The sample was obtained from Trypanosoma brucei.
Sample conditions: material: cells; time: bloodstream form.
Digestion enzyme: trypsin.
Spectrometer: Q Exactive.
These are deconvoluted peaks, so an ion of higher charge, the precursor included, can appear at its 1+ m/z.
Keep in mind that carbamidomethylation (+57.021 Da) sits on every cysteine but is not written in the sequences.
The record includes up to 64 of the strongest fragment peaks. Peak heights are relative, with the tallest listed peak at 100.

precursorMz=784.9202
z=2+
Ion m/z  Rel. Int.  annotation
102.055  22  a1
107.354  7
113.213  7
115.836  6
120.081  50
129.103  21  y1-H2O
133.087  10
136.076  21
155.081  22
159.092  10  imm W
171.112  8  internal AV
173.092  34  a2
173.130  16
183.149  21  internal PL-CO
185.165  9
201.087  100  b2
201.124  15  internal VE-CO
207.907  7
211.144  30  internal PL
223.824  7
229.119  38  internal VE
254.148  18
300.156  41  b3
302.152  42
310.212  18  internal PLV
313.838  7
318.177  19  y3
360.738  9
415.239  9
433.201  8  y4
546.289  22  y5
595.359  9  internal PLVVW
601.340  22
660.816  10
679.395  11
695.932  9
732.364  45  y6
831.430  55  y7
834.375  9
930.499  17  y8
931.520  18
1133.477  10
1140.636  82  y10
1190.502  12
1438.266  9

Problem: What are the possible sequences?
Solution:
1. EAVEPLVVWLDGNK (secure, 99%)

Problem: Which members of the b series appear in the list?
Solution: b2 and b3.

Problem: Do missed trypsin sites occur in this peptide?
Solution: Missed sites: 0.